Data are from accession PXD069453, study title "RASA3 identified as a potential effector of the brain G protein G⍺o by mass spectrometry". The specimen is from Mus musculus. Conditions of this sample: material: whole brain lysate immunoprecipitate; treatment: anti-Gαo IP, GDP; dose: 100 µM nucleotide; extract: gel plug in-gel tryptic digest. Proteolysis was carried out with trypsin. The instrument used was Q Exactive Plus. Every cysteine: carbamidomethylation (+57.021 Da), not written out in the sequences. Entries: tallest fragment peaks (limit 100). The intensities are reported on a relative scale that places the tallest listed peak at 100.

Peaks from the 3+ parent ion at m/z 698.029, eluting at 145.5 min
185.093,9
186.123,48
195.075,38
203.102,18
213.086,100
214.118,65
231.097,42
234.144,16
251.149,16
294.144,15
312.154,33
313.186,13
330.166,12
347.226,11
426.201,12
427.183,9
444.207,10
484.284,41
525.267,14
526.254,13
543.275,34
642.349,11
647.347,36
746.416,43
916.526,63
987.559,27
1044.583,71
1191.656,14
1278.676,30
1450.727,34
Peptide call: (+42.01)-TSVNVVGDSFGAGIVYHLSK
Match confidence: likely, 80%
Neutral mass: 2091.065 Da
Matched peaks: b2-H2O (213.086); y10 (1044.583); internal-VN (214.118); y8 (916.526); internal-VN-CO (186.123); y6 (746.416); b2 (231.097); y4 (484.284); y5 (647.347); y14 (1450.727); b5 (543.275); b3-H2O (312.154); y12 (1278.676); y9 (987.559); a2 (203.102); internal-HL (251.149); y2 (234.144); y11 (1191.656); b5-H2O (525.267); internal-VNV (313.186); b5-NH3 (526.254); b4-H2O (426.201); b3 (330.166); y3 (347.226); b6 (642.349); b4 (444.207); b4-NH3 (427.183)